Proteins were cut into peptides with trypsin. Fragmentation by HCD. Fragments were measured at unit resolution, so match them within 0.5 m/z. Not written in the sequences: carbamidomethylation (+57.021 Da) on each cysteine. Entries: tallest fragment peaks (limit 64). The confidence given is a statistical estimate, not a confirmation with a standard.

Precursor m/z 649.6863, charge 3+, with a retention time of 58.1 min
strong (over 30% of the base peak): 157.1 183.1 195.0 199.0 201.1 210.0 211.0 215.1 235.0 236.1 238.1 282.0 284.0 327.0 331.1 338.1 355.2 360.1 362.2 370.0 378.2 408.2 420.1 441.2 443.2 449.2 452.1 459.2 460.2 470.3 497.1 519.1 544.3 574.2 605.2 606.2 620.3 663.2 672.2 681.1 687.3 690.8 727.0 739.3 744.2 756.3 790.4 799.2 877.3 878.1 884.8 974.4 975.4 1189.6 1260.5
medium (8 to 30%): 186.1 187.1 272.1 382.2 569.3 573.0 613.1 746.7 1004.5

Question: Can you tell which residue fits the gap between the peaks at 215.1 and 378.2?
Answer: That is a gap of 163.1, so it matches tyrosine (Y) (residue mass 163.1).

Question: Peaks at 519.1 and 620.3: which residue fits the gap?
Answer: Between the peaks lies a gap of 101.2, matching threonine (T), for which the residue mass is 101.0.

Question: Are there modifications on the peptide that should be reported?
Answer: No, none to report.

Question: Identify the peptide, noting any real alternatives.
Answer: ITYVPIAGGTPSAVTVDGTK
Certainty: 99%

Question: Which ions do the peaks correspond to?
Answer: b2 215.1, b3-H2O or y7^2 360.1, b3 378.2, y4 420.1, b4-H2O 459.2, y5 519.1, b5 574.2, y6 620.3, y15^2 or b6 687.3, y8 790.4, y9 877.3, y10 974.4, y10+i 975.4, y13 1189.6, y14 1260.5

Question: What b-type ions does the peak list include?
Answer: b2, b3 and b5.

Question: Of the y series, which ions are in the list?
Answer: y4, y5, y6, y8, y9, y10, y13 and y14.

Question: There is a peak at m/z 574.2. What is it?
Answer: Assignment for m/z 574.2: b5, i.e. the first 5 residues (ITYVP), charge 1+.

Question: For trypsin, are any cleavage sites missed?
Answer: No site was missed.